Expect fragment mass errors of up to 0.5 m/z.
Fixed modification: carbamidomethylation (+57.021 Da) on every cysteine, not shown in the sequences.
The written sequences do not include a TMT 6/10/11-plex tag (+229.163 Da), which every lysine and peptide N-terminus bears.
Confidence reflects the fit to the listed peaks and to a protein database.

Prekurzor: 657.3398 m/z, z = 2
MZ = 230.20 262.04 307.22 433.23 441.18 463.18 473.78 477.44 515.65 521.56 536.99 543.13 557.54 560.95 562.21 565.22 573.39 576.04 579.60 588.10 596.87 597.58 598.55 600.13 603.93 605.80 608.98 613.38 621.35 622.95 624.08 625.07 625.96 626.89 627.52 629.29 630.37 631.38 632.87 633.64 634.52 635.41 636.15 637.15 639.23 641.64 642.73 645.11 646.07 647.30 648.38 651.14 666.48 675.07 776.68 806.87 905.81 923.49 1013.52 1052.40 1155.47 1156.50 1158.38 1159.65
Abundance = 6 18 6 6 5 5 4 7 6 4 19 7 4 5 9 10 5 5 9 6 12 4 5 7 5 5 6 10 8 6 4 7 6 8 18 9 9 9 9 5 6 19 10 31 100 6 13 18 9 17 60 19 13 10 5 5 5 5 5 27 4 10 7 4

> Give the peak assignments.
y5 = 639.23; precursor-18^2 = 648.38; b7 = 1052.40; y2 = 262.04; a4 = 647.30; b3 = 562.21; a2 = 433.23; y8 = 1013.52; b6 = 923.49

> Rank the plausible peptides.
ACTLTFESR
ID confidence: probable

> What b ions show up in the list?
b3, b6 and b7.

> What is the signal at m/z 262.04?
m/z 262.04 = y2; the last 2 residues (SR), charge 1+.

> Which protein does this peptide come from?
Vacuolar membrane protease (PFF1, P38244), residues 834 to 842.